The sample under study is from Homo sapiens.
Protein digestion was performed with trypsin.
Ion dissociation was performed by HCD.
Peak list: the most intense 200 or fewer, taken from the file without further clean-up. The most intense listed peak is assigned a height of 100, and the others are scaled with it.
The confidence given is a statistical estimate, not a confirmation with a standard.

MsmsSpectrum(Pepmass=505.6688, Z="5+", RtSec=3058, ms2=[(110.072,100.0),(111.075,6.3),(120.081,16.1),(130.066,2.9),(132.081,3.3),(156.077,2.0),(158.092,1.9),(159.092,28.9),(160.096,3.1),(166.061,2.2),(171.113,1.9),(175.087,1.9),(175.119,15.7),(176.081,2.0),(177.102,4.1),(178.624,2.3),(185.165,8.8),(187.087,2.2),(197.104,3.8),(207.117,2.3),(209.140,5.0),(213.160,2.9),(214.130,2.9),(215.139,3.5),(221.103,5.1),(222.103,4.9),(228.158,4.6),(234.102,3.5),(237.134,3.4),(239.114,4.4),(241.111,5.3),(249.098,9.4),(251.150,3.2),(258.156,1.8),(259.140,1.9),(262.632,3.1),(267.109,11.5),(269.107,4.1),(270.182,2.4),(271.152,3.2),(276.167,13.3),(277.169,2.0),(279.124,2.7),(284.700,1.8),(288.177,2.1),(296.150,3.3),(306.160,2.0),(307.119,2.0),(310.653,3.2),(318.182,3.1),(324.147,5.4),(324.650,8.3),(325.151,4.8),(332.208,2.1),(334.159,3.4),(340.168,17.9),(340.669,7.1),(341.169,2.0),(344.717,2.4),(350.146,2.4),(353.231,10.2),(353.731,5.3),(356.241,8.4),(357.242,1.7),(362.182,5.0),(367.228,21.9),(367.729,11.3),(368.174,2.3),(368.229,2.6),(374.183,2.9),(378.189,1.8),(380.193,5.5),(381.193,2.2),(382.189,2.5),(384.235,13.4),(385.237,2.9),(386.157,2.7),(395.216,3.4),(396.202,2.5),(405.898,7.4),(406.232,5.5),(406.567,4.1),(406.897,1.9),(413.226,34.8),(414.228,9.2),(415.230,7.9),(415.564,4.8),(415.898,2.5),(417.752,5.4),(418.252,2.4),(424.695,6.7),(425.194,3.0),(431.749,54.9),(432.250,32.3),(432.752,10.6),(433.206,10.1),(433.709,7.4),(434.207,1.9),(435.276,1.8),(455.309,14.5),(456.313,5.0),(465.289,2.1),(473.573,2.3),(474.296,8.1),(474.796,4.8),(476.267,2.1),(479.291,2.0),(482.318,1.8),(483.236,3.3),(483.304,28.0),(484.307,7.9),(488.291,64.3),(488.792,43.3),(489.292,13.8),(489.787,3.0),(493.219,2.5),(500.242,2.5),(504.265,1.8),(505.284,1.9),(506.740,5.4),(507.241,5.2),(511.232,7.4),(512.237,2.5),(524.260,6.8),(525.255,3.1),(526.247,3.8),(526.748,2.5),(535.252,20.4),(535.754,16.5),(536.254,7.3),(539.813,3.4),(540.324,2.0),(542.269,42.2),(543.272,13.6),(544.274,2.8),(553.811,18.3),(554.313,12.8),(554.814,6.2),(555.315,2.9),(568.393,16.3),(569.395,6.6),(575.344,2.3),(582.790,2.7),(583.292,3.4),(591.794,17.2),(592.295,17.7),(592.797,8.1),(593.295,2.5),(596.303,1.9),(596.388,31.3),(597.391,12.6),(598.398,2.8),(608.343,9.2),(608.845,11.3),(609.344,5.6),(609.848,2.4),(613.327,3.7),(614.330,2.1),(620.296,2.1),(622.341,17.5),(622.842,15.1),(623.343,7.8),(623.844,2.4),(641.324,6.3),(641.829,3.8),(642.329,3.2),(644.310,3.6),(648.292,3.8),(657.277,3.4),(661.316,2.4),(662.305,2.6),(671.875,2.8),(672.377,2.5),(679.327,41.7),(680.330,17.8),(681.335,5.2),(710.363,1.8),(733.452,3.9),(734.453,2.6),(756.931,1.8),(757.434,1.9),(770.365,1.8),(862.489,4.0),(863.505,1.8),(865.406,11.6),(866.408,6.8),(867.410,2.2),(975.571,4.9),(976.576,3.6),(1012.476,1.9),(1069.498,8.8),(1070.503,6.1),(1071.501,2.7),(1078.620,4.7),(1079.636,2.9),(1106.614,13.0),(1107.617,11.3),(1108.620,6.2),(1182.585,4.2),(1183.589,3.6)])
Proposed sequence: GRGIVLHELMHVLGFWHEHTR, probability 99%
PTMs: none
Formula: C115H174N36O27S
Calculated monoisotopic mass: 2523.3070 Da
Mass error: +0.3 ppm
Explained intensity: 84%
Bonds covered: 19 of 20
Source protein: Astacin-like metalloendopeptidase (ASTL, Q6HA08)
Position in protein: 176-196
Protein's organism: Homo sapiens
Neutral mass: 2523.308 Da
Ions assigned:
m/z 110.072: immonium H
m/z 488.291: b9²⁺
m/z 431.749: b8²⁺
m/z 488.792: b9²⁺ iso1
m/z 542.269: y4
m/z 679.327: y5
m/z 413.226: y3
m/z 432.250: b8²⁺ iso1
m/z 596.388: b6
m/z 159.092: immonium W
m/z 483.304: b5
m/z 367.228: b7²⁺
m/z 535.252: y8²⁺
m/z 553.811: b10²⁺
m/z 340.168: y5²⁺
m/z 680.330: y5 iso1
m/z 592.295: y9²⁺ iso1
m/z 622.341: b11²⁺
m/z 591.794: y9²⁺
m/z 535.754: y8²⁺ iso1
m/z 568.393: a6
m/z 120.081: immonium F
m/z 175.119: y1
m/z 622.842: b11²⁺ iso1
m/z 455.309: a5
m/z 489.292: b9²⁺ iso2
m/z 543.272: y4 iso1
m/z 384.235: b4
m/z 276.167: y2
m/z 1106.614: b10
m/z 554.313: b10²⁺ iso1
m/z 597.391: b6 iso1
m/z 865.406: y6
m/z 267.109: internal HE
m/z 367.729: b7²⁺ iso1
m/z 1107.617: b10 iso1
m/z 432.752: b8²⁺ iso2
m/z 433.206: y6²⁺
m/z 249.098: internal HE-H2O
m/z 414.228: y3 iso1
m/z 1069.498: y8
m/z 185.165: internal IV-CO
m/z 356.241: a4
m/z 592.797: y9²⁺ iso2
m/z 484.307: b5 iso1
m/z 623.343: b11²⁺ iso2
m/z 511.232: internal HELM
m/z 433.709: y6²⁺ iso1
m/z 536.254: y8²⁺ iso2
m/z 340.669: y5²⁺ iso1
m/z 524.260: y4-H2O
m/z 866.408: y6 iso1
m/z 424.695: y6-NH3²⁺
m/z 569.395: a6 iso1
m/z 111.075: immonium H iso1
m/z 641.324: y10²⁺
m/z 1108.620: b10 iso2
m/z 554.814: b10²⁺ iso2
m/z 1070.503: y8 iso1
m/z 380.193: internal LHE
m/z 324.147: internal WH
m/z 241.111: internal MH-CO
m/z 681.335: y5 iso2
m/z 221.103: internal HT-H2O
m/z 456.313: a5 iso1
m/z 209.140: internal HV-CO
m/z 362.182: internal LHE-H2O
m/z 975.571: b9
m/z 1078.620: a10
m/z 239.114: internal HT
m/z 1182.585: y9
m/z 269.107: internal MH
m/z 862.489: b8
m/z 733.452: b7
m/z 641.829: y10²⁺ iso1
m/z 197.104: b2-NH3
m/z 526.247: y8-H2O²⁺
m/z 1183.589: y9 iso1
m/z 976.576: b9 iso1
m/z 237.134: internal HV
m/z 583.292: y9-H2O²⁺ iso1
m/z 395.216: y3-H2O
m/z 296.150: internal WH-CO
m/z 251.150: internal LH
m/z 642.329: y10²⁺ iso2
m/z 271.152: b3
m/z 160.096: immonium W iso1
m/z 318.182: internal LGF
m/z 262.632: y4-H2O²⁺
m/z 425.194: y6-NH3²⁺ iso1
m/z 213.160: internal IV
m/z 555.315: b10²⁺ iso3
m/z 214.130: b2
m/z 385.237: b4 iso1
m/z 598.398: b6 iso2
m/z 671.875: b12²⁺
m/z 544.274: y4 iso2
m/z 1071.501: y8 iso2
m/z 582.790: y9-H2O²⁺
m/z 368.229: b7²⁺ iso2
m/z 734.453: b7 iso1
m/z 662.305: y5-NH3
m/z 672.377: b12²⁺ iso1
m/z 593.295: y9²⁺ iso3
m/z 396.202: y3-NH3
m/z 526.748: y8-H2O²⁺ iso1
m/z 512.237: internal HELM iso1
m/z 382.189: internal LMH
m/z 270.182: internal GIV
m/z 661.316: y5-H2O
m/z 623.844: b11²⁺ iso3
m/z 473.573: y11³⁺
m/z 207.117: y3²⁺
m/z 368.174: internal MHV
m/z 381.193: internal LHE iso1
m/z 867.410: y6 iso2
m/z 465.289: b5-H2O
m/z 479.291: b9-H2O²⁺
m/z 341.169: y5²⁺ iso2
m/z 277.169: y2 iso1
m/z 757.434: b14²⁺ iso1
m/z 1012.476: y7
m/z 158.092: y1-NH3
m/z 434.207: y6²⁺ iso2
m/z 259.140: y2-NH3
m/z 171.113: internal GI
m/z 504.265: internal LGFW
m/z 258.156: y2-H2O
m/z 756.931: b14²⁺
m/z 357.242: a4 iso1